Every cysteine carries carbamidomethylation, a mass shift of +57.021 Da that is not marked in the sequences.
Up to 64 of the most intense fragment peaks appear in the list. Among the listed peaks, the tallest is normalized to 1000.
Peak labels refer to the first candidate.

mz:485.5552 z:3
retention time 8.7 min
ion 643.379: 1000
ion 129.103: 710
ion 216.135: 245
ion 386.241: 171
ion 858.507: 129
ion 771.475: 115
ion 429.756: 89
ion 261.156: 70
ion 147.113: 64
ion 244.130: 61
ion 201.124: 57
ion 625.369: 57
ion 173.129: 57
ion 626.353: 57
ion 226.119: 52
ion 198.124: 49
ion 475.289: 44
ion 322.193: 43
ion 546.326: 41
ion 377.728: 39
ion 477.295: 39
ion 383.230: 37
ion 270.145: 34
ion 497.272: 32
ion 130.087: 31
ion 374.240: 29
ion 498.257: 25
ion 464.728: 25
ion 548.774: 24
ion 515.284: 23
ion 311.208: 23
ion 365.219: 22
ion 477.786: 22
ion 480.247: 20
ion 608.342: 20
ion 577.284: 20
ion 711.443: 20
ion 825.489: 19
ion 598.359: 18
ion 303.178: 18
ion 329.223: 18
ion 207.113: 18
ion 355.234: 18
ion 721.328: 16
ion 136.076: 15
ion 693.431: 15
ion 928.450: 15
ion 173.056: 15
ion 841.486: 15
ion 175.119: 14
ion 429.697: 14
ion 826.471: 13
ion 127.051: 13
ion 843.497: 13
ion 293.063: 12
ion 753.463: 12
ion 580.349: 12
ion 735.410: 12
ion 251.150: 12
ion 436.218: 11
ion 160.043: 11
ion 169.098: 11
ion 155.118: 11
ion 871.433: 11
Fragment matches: 136.076 = y2-NH3²⁺, 173.056 = b2, 175.119 = y1, 436.218 = y8²⁺, 464.728 = y9²⁺, 548.774 = y11²⁺, 577.284 = y12²⁺, 871.433 = y8, 928.450 = y9
Best candidate: GDEGPAGPEGDKGP(ox)R (prob. 20%) or GDEGPAGP(ox)EGDKGPR (prob. 20%)
The site of the modification is ambiguous.
Precursor neutral mass: 1453.644 Da

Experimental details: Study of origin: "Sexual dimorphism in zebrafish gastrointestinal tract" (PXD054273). The sample analysed here came from Danio rerio. Sample details: material: gastrointestinal tract. Enzyme used for proteolysis: trypsin. For these measurements the instrument was Q Exactive HF and fragmentation was done by HCD.